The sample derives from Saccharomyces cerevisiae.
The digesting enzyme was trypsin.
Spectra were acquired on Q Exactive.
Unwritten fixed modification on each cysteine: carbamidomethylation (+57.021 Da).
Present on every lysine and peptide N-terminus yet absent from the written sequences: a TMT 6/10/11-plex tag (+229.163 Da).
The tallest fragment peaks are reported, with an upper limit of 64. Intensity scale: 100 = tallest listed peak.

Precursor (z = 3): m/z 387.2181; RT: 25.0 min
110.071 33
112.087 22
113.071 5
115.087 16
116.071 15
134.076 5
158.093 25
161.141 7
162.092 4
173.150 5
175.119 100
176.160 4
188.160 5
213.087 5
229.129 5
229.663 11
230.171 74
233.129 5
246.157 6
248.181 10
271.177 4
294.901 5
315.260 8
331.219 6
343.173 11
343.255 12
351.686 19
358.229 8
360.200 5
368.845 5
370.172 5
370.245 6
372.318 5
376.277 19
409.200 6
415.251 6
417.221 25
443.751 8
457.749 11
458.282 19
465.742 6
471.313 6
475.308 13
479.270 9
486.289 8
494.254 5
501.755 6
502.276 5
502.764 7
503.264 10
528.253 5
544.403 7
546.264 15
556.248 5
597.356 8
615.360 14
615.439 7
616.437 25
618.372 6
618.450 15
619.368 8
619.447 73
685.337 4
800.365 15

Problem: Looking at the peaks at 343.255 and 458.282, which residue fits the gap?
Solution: A residue mass of 115.027, that of aspartate (D), matches the observed gap of 115.027.

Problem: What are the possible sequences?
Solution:
  IDREGNAR | confident

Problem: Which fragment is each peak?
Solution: 175.119 is y1 | 246.157 is y2 | 360.200 is y3 | 417.221 is y4 | 546.264 is y5 | 351.686 is y6 2+ | 409.200 is y7 2+ | 343.255 is b1 | 458.282 is b2 | 457.749 is b6 2+ | 158.093 is y1-NH3 | 229.129 is y2-NH3 | 343.173 is y3-NH3 | 528.253 is y5-H2O | 685.337 is y6-NH3 | 800.365 is y7-NH3 | 597.356 is b3-NH3 | 315.260 is a1 | 112.087 is immonium R-NH3 | 230.171 is whole tag

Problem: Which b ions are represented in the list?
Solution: b1, b2 and b6.

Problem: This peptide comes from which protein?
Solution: Small ribosomal subunit protein eS12 (RPS12, P48589), residues 106 to 113.

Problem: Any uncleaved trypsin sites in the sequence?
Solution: After R3; 1 in total.

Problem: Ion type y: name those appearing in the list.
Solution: y1, y2, y3, y4, y5, y6 and y7.